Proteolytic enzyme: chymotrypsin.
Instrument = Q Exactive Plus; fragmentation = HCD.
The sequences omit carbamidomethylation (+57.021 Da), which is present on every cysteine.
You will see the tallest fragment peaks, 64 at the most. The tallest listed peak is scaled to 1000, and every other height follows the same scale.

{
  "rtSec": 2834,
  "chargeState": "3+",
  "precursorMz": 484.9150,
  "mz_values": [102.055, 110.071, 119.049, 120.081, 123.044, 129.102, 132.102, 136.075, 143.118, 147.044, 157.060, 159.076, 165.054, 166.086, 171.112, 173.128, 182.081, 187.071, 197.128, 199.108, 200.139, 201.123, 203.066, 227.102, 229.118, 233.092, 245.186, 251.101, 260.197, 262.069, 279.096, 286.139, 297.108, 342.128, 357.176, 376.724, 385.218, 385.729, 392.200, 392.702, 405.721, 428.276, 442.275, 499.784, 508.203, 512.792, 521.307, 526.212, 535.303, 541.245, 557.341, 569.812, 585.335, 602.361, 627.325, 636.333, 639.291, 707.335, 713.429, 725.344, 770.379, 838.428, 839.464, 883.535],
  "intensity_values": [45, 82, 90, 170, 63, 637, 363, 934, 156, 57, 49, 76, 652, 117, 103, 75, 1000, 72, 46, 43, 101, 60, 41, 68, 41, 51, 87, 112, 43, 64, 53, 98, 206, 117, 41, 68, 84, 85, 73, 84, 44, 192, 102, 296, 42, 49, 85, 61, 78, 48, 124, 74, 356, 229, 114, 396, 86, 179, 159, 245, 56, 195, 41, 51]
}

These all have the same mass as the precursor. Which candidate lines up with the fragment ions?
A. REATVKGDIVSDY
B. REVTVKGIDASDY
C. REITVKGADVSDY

B
Series b and y, matched ions: 4 for A, 11 for B and 4 for C.

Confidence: firm
Labelled peaks:
- 102.055: immonium E
- 136.075: immonium Y
- 143.118: int GI-CO
- 159.076: int AS
- 171.112: int GI
- 173.128: int VT-CO
- 182.081: y1
- 187.071: int DA
- 201.123: int VT
- 203.066: int SD
- 229.118: int EV
- 279.096: y2-H2O
- 286.139: int GID
- 297.108: y2
- 357.176: int GIDA
- 376.724: b7-H2O^2+
- 385.218: b3
- 385.729: b7^2+
- 442.275: b8^2+
- 499.784: b9^2+
- 535.303: b10^2+
- 557.341: a5
- 569.812: b11-H2O^2+
- 585.335: b5
- 627.325: b12-H2O^2+
- 636.333: b12^2+
- 713.429: b6
- 883.535: b8